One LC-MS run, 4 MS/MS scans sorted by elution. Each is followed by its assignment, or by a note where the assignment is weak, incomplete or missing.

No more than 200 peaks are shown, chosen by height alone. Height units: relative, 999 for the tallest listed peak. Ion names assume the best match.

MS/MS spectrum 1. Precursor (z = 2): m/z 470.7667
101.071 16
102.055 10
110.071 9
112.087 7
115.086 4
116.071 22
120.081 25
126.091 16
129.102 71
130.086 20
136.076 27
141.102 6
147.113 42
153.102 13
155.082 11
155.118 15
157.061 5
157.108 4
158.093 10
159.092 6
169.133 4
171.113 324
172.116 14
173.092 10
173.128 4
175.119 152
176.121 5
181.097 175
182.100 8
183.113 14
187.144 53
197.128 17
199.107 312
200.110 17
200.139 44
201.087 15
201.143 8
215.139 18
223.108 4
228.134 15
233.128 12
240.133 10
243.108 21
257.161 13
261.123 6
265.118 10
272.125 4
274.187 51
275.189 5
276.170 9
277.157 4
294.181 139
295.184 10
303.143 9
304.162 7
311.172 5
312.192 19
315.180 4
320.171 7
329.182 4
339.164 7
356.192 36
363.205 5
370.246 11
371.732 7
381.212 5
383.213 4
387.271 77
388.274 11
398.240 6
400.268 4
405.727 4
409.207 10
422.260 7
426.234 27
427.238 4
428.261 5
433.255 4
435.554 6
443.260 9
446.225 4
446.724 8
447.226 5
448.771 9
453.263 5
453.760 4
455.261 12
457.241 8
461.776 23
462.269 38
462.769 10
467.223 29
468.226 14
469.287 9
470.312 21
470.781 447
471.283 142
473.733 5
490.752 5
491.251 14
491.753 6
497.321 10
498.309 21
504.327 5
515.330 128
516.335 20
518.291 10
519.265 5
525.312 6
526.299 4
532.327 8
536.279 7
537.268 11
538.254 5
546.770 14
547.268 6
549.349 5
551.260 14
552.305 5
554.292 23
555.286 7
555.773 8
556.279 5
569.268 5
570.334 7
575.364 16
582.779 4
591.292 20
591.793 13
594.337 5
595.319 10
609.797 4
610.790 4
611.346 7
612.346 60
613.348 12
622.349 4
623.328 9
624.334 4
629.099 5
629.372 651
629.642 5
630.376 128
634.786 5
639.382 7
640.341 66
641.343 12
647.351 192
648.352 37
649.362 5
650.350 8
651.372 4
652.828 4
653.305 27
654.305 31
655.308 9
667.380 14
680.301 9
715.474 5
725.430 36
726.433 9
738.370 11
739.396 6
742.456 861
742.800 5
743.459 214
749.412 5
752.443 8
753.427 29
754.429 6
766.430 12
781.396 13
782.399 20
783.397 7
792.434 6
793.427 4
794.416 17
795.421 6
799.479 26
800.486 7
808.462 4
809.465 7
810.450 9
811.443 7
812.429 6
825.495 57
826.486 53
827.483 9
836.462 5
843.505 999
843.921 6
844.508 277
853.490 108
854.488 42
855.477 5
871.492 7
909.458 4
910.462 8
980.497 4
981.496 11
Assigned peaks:
imm(R-NH3): 112.087
imm(F): 120.081
y1-H2O: 129.102
y1-NH3: 130.086
imm(Y): 136.076
y1: 147.113
y2-H2O: 276.170
y2-NH3: 277.157
y2: 294.181
y2 iso1: 295.184
b2-NH3: 303.143
b2: 320.171
y3: 409.207
b3: 433.255
y4-NH3: 491.251
a4: 504.327
b4: 532.327
b5: 647.351
b5 iso1: 648.352
b6: 794.416
b6 iso1: 795.421
Leading candidate: YRLVDFK
Certainty: moderate, 75%
Other contenders: -
Probably co-isolated: PTINQLVR [z=2] - y1 175.119, b2 199.107, y2 274.187, b3 312.192, y3 387.271, b4 426.234, y4 515.330, b5 554.292, y5 629.372, b6 667.380, y6 742.456, y7 843.505

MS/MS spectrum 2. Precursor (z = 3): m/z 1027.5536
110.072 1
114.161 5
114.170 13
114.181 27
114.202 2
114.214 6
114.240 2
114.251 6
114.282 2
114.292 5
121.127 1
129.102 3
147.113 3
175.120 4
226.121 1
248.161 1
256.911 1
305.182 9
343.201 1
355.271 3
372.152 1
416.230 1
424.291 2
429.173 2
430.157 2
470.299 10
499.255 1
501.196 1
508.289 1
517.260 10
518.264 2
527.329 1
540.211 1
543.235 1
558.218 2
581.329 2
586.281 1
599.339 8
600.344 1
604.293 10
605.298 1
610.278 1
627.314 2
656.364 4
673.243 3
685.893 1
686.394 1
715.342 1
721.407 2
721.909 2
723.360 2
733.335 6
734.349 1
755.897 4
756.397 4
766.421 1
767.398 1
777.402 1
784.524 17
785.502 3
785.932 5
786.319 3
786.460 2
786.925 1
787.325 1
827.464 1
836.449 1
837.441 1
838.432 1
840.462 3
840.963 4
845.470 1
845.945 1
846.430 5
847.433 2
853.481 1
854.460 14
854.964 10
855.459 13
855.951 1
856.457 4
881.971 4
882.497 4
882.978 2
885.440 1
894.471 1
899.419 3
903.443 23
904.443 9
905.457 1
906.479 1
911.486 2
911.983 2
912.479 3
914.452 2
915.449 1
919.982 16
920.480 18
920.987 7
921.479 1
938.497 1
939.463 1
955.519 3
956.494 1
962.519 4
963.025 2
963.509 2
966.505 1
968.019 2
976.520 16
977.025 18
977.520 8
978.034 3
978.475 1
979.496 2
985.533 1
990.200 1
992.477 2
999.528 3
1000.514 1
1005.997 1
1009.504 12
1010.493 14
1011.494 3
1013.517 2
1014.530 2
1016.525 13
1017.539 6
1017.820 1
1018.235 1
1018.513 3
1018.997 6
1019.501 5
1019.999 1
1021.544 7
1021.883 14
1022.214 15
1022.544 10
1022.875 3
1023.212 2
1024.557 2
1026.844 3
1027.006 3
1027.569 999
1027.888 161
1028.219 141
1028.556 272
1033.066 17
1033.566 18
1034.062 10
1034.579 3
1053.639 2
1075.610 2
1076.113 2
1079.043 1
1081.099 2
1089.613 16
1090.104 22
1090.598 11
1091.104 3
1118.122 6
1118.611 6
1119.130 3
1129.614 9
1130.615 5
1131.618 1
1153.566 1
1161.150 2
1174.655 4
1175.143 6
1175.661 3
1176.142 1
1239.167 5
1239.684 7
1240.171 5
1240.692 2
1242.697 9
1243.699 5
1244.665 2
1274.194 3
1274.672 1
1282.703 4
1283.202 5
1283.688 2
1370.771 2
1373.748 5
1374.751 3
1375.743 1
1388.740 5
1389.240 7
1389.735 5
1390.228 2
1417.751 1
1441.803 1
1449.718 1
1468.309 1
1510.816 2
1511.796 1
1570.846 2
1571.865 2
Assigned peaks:
imm(H): 110.072
y1-H2O: 129.102
y1: 147.113
y2: 248.161
y3: 305.182
b4: 343.201
y5-H2O: 499.255
y5: 517.260
y5 iso1: 518.264
b6: 527.329
y6-H2O: 586.281
y6: 604.293
y6 iso1: 605.298
b12^2+: 685.893
b12^2+ iso1: 686.394
b13^2+: 721.407
b13^2+ iso1: 721.909
y7: 733.335
y14^2+: 755.897
y14^2+ iso1: 756.397
b14-NH3^2+: 777.402
b14^2+: 785.932
b15-H2O^2+: 845.470
b15-NH3^2+: 845.945
y8: 846.430
y8 iso1: 847.433
b15^2+: 854.460
b15^2+ iso1: 854.964
b15^2+ iso2: 855.459
y9-H2O: 885.440
y9: 903.443
y9 iso1: 904.443
b16^2+: 919.982
b16^2+ iso1: 920.480
b16^2+ iso2: 920.987
b17-NH3^2+: 968.019
b17^2+: 976.520
b17^2+ iso1: 977.025
b17^2+ iso2: 977.520
y18-NH3^2+: 1005.997
y10: 1016.525
precursor-H2O^3+: 1021.544
precursor-H2O^3+ iso1: 1021.883
precursor-H2O^3+ iso2: 1022.214
precursor-H2O^3+ iso3: 1022.544
b18-NH3^2+: 1024.557
b18^2+: 1033.066
b18^2+ iso1: 1033.566
b18^2+ iso2: 1034.062
b10: 1053.639
b19-NH3^2+: 1081.099
b19^2+: 1089.613
b20^2+: 1118.122
y11: 1129.614
y11 iso1: 1130.615
y11 iso2: 1131.618
b21^2+: 1174.655
b22^2+: 1239.167
y12: 1242.697
y12 iso1: 1243.699
b23-NH3^2+: 1274.194
b23^2+: 1282.703
b23^2+ iso1: 1283.202
b12: 1370.771
y13: 1373.748
y13 iso1: 1374.751
y13 iso2: 1375.743
b25^2+: 1388.740
b25^2+ iso1: 1389.240
b25^2+ iso2: 1389.735
b25^2+ iso3: 1390.228
b13: 1441.803
y14: 1510.816
b14: 1570.846
Leading candidate: IASAIARKNKWMAEHMLLLGIESPDGTK
Certainty: very high, 99%
Other contenders: -
Modifications: none | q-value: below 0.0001 | Taxon: Akkermansia muciniphila | Residues the ladder does not order: I1-A4, I5-A6, R7-K10, W11-M12, P24-D25

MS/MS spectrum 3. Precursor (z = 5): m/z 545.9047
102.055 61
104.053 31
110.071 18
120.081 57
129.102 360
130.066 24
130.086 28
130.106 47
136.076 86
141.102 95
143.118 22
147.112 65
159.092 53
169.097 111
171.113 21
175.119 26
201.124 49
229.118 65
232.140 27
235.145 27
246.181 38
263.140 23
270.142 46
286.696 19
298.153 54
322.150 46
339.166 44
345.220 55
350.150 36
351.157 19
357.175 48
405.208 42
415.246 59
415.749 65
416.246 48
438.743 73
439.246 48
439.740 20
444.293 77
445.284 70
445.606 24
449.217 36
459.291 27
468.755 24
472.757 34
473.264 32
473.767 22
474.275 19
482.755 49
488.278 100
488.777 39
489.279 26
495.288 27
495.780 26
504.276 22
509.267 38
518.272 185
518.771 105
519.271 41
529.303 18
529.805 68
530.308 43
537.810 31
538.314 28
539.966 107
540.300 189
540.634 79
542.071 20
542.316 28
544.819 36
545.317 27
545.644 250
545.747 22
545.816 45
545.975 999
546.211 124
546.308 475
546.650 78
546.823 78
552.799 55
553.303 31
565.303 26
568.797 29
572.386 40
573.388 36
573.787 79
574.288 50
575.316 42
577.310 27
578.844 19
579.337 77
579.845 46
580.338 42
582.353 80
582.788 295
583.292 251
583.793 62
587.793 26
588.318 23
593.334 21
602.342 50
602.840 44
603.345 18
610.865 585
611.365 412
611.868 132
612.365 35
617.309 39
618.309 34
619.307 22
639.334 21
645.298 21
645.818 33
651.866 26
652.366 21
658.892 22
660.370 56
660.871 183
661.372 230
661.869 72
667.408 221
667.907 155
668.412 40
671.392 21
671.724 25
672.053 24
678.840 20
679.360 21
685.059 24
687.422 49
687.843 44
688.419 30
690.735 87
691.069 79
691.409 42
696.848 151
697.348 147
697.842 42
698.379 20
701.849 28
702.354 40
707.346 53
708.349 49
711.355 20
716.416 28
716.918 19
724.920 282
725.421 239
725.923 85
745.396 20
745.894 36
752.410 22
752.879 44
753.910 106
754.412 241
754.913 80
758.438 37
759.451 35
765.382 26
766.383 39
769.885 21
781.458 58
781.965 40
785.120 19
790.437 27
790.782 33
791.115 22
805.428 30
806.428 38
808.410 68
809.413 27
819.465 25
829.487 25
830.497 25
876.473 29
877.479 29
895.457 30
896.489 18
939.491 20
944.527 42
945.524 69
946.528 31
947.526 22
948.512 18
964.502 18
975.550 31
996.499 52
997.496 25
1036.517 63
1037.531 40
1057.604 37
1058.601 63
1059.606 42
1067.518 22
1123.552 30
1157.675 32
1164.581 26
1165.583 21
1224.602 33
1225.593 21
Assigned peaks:
imm(E): 102.055
imm(H): 110.071
y1-H2O: 129.102
y1-NH3: 130.086
y1-H2O iso1: 130.106
a2: 141.102
y1: 147.112
imm(W): 159.092
b2: 169.097
y2: 246.181
b3: 270.142
y5^2+: 286.696
b4-H2O: 339.166
b4: 357.175
y4: 459.291
b9^2+: 482.755
b10-H2O^2+: 509.267
b10^2+: 518.272
b10^2+ iso1: 518.771
b10^2+ iso2: 519.271
b11-H2O^2+: 573.787
b11-H2O^2+ iso1: 574.288
y10^2+: 582.353
b11^2+: 582.788
b11^2+ iso1: 583.292
b11^2+ iso2: 583.793
y11-NH3^2+: 602.342
y11-NH3^2+ iso1: 602.840
y11-NH3^2+ iso2: 603.345
y11^2+: 610.865
y11^2+ iso1: 611.365
y11^2+ iso2: 611.868
y11^2+ iso3: 612.365
b12^2+: 639.334
y12-NH3^2+: 658.892
y12^2+: 667.408
y12^2+ iso1: 667.907
y12^2+ iso2: 668.412
b13-H2O^2+: 687.843
b13^2+: 696.848
b13^2+ iso1: 697.348
int. PRAWAE: 711.355
y13-NH3^2+: 716.416
y13-NH3^2+ iso1: 716.918
y13^2+: 724.920
y13^2+ iso1: 725.421
y13^2+ iso2: 725.923
y14^2+: 781.458
y14^2+ iso1: 781.965
y21^3+: 790.437
b16-H2O^2+: 808.410
y22^3+: 819.465
b9: 964.502
b11: 1164.581
b11 iso1: 1165.583
Leading candidate: PATSPPRAWAEIDLGAIRHNLNVVK
Certainty: very high, 99%
Other contenders: -
Modifications: none | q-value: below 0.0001 | Taxon: Akkermansia muciniphila | Residues the ladder does not order: P1-A2, P5-W9, A16-N20, N22-V23
Probably co-isolated: KWYVIDAADKVLGR [z=3] - y1 175.119, y2 232.140, y4 444.293, y5 572.386, b4 577.310, b6 805.428, y8 829.487, y10 1057.604

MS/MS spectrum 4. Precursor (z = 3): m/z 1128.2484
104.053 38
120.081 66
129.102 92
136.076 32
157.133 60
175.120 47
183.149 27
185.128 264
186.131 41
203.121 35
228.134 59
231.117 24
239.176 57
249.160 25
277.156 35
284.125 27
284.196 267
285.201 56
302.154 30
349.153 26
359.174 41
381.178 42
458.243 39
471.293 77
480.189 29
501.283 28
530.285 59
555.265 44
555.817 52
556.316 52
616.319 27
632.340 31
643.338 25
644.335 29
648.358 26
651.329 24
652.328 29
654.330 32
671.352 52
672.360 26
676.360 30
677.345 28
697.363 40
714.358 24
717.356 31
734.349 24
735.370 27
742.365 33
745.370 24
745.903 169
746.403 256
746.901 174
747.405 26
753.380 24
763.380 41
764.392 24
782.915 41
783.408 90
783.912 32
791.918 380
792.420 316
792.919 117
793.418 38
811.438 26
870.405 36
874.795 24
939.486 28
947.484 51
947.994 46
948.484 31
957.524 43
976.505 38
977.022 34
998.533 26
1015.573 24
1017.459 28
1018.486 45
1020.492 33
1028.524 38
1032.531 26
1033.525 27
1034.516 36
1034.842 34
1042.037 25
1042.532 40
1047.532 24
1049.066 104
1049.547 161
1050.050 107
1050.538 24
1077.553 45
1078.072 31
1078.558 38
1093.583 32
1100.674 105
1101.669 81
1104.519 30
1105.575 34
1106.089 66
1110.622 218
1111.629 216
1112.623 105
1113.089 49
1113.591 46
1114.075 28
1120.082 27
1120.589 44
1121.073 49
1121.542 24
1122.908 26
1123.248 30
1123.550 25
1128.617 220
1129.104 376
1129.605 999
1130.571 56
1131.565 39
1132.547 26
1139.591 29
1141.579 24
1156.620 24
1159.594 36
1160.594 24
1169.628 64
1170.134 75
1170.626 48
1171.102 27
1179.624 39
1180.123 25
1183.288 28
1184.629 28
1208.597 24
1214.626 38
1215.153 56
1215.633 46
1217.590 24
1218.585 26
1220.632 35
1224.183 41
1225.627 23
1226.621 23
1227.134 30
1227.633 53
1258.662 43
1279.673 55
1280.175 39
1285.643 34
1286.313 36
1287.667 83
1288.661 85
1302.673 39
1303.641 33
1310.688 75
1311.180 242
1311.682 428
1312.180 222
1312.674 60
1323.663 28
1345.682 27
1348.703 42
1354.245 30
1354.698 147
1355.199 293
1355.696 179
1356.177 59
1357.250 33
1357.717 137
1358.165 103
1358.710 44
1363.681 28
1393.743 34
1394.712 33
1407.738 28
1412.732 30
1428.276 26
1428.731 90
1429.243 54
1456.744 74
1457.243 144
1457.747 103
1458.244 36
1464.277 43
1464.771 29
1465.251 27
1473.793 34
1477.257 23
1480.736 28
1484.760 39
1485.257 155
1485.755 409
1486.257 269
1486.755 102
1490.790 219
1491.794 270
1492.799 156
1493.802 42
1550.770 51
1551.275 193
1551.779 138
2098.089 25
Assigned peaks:
imm(M): 104.053
imm(F): 120.081
y1-H2O: 129.102
a2: 157.133
b2: 185.128
b2 iso1: 186.131
int. PAD: 284.125
b3: 284.196
b3 iso1: 285.201
int. AVM: 302.154
int. GGFS: 349.153
int. AVMG: 359.174
int. PPAD: 381.178
y4: 471.293
y9^2+: 555.817
y9^2+ iso1: 556.316
a7: 648.358
b7: 676.360
y12^2+: 697.363
b8-H2O: 745.370
y13^2+: 745.903
y13^2+ iso1: 746.403
y13^2+ iso2: 746.901
y13^2+ iso3: 747.405
b8: 763.380
y18-H2O^2+: 1032.531
y9-NH3: 1093.583
y9: 1110.622
y9 iso1: 1111.629
y9 iso2: 1112.623
b12-H2O: 1141.579
b12: 1159.594
b12 iso1: 1160.594
y22^2+: 1226.621
y22^2+ iso1: 1227.134
y22^2+ iso2: 1227.633
y11-NH3: 1279.673
y24^2+: 1310.688
y25-NH3^2+: 1345.682
y12: 1393.743
b28^2+: 1456.744
b28^2+ iso1: 1457.243
b28^2+ iso2: 1457.747
b28^2+ iso3: 1458.244
y13-NH3: 1473.793
y28^2+: 1484.760
y13: 1490.790
y13 iso1: 1491.794
y13 iso2: 1492.799
y13 iso3: 1493.802
Leading candidate: LAVMGGFSPADLAAMAEFIPPADPKREEPINK
Certainty: high, 90%
Other contenders: -
Modifications: none | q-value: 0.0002 | Taxon: Akkermansia muciniphila | Residues the ladder does not order: L1-A2, G5-F7, P9-A10, D11-L12, A13-I19, P21-D23, P24-E28, P29-K32

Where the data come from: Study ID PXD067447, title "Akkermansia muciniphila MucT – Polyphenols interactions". The specimen is from Akkermansia muciniphila ATCC BAA-835. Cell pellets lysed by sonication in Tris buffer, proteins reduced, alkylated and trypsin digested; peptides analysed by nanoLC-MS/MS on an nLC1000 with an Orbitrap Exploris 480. Digestion of the proteins employed trypsin. The fragmentation method was HCD, and the measurements were made on Orbitrap Exploris 480.